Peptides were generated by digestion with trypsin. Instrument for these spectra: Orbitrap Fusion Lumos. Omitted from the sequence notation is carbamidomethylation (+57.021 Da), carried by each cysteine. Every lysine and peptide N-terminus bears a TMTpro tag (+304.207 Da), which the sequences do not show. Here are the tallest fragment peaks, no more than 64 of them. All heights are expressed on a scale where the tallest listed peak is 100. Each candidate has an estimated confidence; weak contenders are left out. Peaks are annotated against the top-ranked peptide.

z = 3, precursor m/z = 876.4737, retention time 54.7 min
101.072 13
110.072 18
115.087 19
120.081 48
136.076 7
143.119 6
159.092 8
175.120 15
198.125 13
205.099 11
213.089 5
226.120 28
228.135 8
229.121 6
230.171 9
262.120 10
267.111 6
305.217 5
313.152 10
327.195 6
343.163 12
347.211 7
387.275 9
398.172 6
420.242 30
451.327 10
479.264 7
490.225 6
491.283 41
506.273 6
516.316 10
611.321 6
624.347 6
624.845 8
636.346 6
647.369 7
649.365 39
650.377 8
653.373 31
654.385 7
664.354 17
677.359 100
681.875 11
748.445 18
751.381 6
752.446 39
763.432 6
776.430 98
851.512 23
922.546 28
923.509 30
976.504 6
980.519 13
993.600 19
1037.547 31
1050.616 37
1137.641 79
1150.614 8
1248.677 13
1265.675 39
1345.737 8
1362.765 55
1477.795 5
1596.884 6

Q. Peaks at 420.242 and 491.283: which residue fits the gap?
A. With a residue mass of 71.037, alanine (A) matches the gap of 71.041.

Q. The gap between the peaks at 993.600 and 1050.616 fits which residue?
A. The interval measures 57.016 and matches glycine (G), residue mass 57.021.

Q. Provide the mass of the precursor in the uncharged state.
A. Applying (m/z − 1.00728) × 3 yields 2626.399 Da.

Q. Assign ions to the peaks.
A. y1 at 175.120, y3 at 387.275, y4 at 516.316, y5 at 653.373, y5++ at 327.195, y6 at 752.446, y7 at 851.512, y8 at 922.546, y9 at 993.600, y10 at 1050.616, y11 at 1137.641, y12 at 1265.675, y13 at 1362.765, y13++ at 681.875, y14 at 1477.795, b1 at 420.242, b2 at 491.283, b3 at 677.359, b4 at 776.430, b5 at 923.509, b6 at 980.519, b7 at 1037.547, b8 at 1150.614, y5-NH3 at 636.346, y12-NH3 at 1248.677, y12-H2O++ at 624.347, y12-NH3++ at 624.845, y13-NH3 at 1345.737, a3 at 649.365, int(PQ-CO) at 198.125, int(FG) at 205.099, int(DP) at 213.089, int(PQ) at 226.120, int(GGI) at 228.135, int(ID) at 229.121, int(FGG) at 262.120, int(HE) at 267.111, int(PQS) at 313.152, int(GGID) at 343.163, int(VHEI) at 479.264, immonium Q at 101.072, immonium H at 110.072, immonium F at 120.081, immonium W at 159.092, cleaved tag at 305.217

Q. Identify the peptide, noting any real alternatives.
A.
#1 DAWVFGGIDPQSGAAVVHEIVR - almost certain, 99%

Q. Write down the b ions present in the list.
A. b1, b2, b3, b4, b5, b6, b7 and b8.